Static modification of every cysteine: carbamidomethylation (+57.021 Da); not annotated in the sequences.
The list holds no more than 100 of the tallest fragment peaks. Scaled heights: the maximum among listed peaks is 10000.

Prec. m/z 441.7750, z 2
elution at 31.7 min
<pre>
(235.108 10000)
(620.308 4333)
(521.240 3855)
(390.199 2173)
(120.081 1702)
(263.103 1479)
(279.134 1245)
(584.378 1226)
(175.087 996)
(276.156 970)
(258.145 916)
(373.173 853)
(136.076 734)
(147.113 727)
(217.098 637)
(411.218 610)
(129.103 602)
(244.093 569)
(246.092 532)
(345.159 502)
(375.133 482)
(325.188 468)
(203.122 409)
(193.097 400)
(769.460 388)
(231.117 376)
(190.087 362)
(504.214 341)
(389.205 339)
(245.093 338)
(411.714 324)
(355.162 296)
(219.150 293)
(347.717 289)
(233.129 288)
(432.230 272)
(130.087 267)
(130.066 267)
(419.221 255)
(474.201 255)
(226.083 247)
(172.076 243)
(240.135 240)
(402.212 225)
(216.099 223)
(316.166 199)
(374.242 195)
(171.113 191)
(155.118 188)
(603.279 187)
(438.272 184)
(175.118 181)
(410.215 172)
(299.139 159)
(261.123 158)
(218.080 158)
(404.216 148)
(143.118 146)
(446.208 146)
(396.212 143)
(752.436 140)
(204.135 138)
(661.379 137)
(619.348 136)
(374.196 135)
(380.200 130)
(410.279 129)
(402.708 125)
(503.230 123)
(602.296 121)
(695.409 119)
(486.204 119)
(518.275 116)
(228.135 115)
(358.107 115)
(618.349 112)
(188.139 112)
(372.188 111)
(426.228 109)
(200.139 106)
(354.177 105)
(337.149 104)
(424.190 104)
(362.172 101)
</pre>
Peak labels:
147.113  y1
374.242  y3
584.378  y5
769.460  y7
171.113  b2
129.103  y1-H2O
130.087  y1-NH3
695.409  y6-NH3
752.436  y7-NH3
143.118  a2
Likeliest peptide: LGQPLNIK (0.90)
Modified residues: none
Molecular formula: C40H71N11O11
Calculated mass: 881.5335 Da
Bonds covered: 5 of 7
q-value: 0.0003
Observed mass: 881.535 Da
Order not fixed by the main ion series: P4-L5, N6-I7
Likely co-fragmented peptide: DFVMNEK, 2+, precursor 441.71. Ions: b2 263.103, y2 276.156, b3 362.172, y3 390.199, y4 521.240, y5 620.308

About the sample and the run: The material is from Moorella thermoacetica ATCC 39073. Conditions of this sample: strain: ATCC 39073. The protease used was trypsin. Spectra were acquired by HCD fragmentation; the instrument was Orbitrap Fusion Lumos.